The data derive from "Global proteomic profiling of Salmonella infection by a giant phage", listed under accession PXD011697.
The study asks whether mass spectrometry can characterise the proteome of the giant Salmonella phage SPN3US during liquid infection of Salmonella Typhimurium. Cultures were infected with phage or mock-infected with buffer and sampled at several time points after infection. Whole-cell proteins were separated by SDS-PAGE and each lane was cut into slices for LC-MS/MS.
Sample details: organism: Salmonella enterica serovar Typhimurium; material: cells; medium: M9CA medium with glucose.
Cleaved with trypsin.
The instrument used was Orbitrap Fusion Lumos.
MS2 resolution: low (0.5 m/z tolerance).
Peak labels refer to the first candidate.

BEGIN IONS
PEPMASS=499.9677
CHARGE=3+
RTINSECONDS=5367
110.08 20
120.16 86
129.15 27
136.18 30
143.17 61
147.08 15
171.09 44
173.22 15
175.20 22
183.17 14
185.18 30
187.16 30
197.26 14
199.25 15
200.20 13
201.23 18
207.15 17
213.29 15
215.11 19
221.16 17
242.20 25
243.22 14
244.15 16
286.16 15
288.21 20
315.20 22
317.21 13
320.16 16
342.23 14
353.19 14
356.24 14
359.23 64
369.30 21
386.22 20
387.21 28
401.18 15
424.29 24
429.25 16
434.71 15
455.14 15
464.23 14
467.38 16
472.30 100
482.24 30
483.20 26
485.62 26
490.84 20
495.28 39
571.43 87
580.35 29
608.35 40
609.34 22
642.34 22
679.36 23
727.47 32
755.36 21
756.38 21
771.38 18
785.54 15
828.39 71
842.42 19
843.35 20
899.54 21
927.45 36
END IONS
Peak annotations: immonium F (120.16), y1+ (175.20), b1+ (183.17), y5++ (286.16), y2+ (288.21), y3-NH3+ (342.23), y3+ (359.23), b6++ (386.22), b3+ (424.29), y8++ (429.25), b8++ (464.23), y4+ (472.30), b4+ (495.28), y5+ (571.43), b5+ (642.34), y7+ (727.47), b6+ (771.38), b7+ (828.39), b8+ (927.45)
Possible identities: {"(+26.02)-RLQAFEGVVIAIR": 0.75}
Measured neutral mass: 1496.881 Da